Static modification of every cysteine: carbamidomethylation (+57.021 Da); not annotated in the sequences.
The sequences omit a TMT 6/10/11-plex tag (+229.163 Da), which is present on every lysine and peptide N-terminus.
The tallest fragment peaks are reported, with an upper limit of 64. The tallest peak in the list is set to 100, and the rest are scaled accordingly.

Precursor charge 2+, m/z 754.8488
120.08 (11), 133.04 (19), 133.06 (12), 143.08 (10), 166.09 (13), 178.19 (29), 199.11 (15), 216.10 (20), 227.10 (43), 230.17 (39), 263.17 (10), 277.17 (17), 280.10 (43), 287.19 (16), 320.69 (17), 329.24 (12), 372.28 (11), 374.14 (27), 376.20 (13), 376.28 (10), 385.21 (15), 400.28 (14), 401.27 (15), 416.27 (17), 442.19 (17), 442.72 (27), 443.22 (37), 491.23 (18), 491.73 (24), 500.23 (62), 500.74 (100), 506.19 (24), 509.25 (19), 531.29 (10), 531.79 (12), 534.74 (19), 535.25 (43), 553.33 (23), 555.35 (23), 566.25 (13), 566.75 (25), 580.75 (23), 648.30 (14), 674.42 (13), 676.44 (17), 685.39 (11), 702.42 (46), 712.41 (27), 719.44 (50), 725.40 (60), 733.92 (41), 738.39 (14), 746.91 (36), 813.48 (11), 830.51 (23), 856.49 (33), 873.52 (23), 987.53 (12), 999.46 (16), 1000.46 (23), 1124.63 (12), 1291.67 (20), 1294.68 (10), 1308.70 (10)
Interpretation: VSHSEDDCLAF
Est. probability: 0.99
Mods: only the fixed ones | Calculated mass: 1507.6816 Da | Error: +1.0 ppm | Explained intensity: 19% | Bonds covered: 7 of 10 | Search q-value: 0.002 | From protein: Complement C3 (C3, P01024) | Protein positions: 1451-1461 | Species: Homo sapiens | Termini: one end was not made by the enzyme
Peaks accounted for:
y1 166.09
b1 329.24
b2 416.27
b3 553.33
b5++ 385.21
b6++ 442.72
b7 999.46
b7++ 500.23
b5-H2O++ 376.20
b7-H2O++ 491.23
F immonium 120.08
C(cam) immonium 133.04
cleaved tag 230.17

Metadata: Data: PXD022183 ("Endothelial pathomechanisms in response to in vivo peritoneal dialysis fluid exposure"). The analysed material came from Homo sapiens. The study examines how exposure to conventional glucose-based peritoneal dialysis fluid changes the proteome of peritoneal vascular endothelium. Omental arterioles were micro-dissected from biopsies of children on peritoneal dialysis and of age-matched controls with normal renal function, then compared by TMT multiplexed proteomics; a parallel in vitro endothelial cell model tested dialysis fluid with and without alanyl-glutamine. Cleavage enzyme: trypsin. These are HCD spectra acquired on Q Exactive.